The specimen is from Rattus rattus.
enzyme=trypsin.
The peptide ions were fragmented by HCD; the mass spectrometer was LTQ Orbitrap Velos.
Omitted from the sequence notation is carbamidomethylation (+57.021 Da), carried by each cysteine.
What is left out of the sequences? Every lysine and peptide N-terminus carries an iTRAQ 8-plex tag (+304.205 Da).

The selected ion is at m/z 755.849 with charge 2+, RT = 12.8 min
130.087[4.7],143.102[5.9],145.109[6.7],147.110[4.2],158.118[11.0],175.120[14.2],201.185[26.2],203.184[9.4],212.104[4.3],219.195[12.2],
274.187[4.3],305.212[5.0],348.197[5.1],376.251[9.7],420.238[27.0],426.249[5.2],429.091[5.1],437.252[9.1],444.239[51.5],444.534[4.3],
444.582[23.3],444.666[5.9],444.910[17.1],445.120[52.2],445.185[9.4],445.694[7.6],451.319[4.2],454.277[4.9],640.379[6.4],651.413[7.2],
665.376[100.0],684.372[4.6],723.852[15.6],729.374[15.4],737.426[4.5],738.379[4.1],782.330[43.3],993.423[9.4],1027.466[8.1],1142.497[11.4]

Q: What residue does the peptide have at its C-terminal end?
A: That is arginine (R).

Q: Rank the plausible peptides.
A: {"DCSDPNPM[Oxidation]VR": 0.99}

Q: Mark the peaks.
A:
ion	m/z
y6-CH4SO	665.376
b4	782.330
b1	420.238
precursor-CH4SO^2+	723.852
y6	729.374
y1	175.120
b6	993.423
y9-CH4SO	1027.466
intact tag	305.212
y4-CH4SO	454.277
y2	274.187

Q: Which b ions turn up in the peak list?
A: b1, b4 and b6.

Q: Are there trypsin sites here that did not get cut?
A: None were missed.